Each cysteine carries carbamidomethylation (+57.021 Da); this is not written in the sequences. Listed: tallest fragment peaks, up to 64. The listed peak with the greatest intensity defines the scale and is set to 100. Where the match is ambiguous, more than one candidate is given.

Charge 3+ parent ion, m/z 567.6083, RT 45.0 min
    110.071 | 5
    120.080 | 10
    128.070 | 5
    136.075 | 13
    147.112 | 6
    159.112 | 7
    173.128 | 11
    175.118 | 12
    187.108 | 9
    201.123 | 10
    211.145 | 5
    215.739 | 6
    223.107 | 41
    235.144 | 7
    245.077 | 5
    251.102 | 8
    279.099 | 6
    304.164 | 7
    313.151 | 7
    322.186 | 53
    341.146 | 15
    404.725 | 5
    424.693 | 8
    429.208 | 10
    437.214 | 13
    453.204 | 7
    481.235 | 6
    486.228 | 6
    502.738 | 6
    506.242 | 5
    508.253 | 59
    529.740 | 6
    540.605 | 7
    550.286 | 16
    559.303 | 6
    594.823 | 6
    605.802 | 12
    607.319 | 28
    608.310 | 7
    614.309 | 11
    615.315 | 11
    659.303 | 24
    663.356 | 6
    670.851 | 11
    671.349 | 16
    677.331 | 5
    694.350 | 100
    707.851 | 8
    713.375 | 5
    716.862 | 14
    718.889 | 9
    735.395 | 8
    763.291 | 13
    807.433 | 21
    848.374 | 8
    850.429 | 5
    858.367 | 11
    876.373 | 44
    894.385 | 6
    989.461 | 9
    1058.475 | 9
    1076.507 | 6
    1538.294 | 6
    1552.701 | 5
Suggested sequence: SYDEAGTGLLSVADFR, probability 99%
Chemical formula: C74H113N19O27 | Bond coverage: 8 of 15
Assigned peaks: y1 at 175.118 | y2 at 322.186 | y3 at 437.214 | y4 at 508.253 | y5 at 607.319 | y5++ at 304.164 | y6 at 694.350 | y7 at 807.433 | b2 at 251.102 | b9 at 894.385 | y6-NH3 at 677.331 | y11-H2O++ at 559.303 | y12-H2O++ at 594.823 | y14-H2O++ at 716.862 | b8-H2O at 763.291 | b9-H2O at 876.373 | b10-H2O at 989.461 | a2 at 223.107 | int SV-CO at 159.112 | int LS-CO at 173.128 | int SV at 187.108 | int LS at 201.123 | int DE at 245.077 | int YD at 279.099 | Imm-F at 120.080 | Imm-Y at 136.075

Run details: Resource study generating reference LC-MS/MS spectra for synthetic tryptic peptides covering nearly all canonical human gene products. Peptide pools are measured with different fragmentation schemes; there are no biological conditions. Recorded for this sample: run type: standard. Precursor fragmentation: HCD. Origin: chemical peptide synthesis.